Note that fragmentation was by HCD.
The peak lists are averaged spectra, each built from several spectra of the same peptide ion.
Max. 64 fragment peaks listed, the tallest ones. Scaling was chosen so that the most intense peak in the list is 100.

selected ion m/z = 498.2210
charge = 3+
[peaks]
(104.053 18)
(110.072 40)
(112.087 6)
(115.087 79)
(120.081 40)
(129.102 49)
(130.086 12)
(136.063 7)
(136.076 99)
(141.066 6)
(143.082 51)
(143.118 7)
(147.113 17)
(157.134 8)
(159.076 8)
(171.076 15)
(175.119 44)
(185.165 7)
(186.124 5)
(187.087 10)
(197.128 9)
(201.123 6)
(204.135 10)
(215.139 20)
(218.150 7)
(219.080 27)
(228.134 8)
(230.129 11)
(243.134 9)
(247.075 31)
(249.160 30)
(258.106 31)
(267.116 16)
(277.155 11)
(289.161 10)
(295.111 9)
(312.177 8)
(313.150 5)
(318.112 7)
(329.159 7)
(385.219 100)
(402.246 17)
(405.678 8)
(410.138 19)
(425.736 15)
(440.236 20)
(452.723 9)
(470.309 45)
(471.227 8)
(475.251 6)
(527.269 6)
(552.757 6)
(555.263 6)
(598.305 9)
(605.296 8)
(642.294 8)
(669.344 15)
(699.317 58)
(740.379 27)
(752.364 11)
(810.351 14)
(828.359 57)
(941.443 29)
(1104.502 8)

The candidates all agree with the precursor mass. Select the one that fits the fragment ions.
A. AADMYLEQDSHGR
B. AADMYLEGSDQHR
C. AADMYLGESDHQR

AADMYLEGSDQHR, labeled B.

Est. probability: 99%
Peaks accounted for: 175.119 = y1 +R, 312.177 = y2 +H, 440.236 = y3 +Q, 555.263 = y4 +D, 642.294 = y5 +S, 699.317 = y6 +G, 828.359 = y7 +E, 941.443 = y8 +L, 471.227 = y8²⁺, 1104.502 = y9 +Y, 552.757 = y9²⁺, 143.082 = b2 +AA, 258.106 = b3 +D, 810.351 = y7-H2O, 405.678 = y7-H2O²⁺, 115.087 = a2, 215.139 = int LE-CO, 219.080 = int DM-CO, 243.134 = int LE, 247.075 = int DM, 249.160 = int YL-CO, 267.116 = int MY-CO, 277.155 = int YL, 295.111 = int MY, 318.112 = int ADM, 410.138 = int DMY, 104.053 = M immonium, 110.072 = H immonium, 112.087 = R-NH3 immonium, 136.076 = Y immonium